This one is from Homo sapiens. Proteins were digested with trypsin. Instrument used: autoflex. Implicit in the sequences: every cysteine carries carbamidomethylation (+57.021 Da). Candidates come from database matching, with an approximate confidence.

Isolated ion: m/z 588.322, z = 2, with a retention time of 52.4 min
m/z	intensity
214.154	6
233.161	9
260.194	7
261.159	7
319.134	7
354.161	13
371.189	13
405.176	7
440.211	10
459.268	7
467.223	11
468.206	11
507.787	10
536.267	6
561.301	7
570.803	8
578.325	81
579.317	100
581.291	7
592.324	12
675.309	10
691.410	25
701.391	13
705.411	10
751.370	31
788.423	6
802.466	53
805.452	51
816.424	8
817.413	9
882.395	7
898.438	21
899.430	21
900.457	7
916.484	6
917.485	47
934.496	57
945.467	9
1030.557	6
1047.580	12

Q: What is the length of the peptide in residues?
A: Residue count: 10.

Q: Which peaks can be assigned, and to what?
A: prec-H2O 2+ (579.317), y5 (578.325), y8 (934.496), y7 (805.452), b7-H2O (751.370), y6 (691.410), b8-NH3 (899.430), b8-H2O (898.438), b3 (371.189), b3-NH3 (354.161), y9 (1047.580), b4-NH3 (468.206), b4-H2O (467.223), b5-NH3 (581.291), y5-NH3 (561.301), y2 (260.194), FI internal (261.159), y9-NH3 (1030.557), a2 (214.154), y7-NH3 (788.423), y8-H2O (916.484)

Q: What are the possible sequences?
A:
- QLENIGNFIK (prob. 0.99)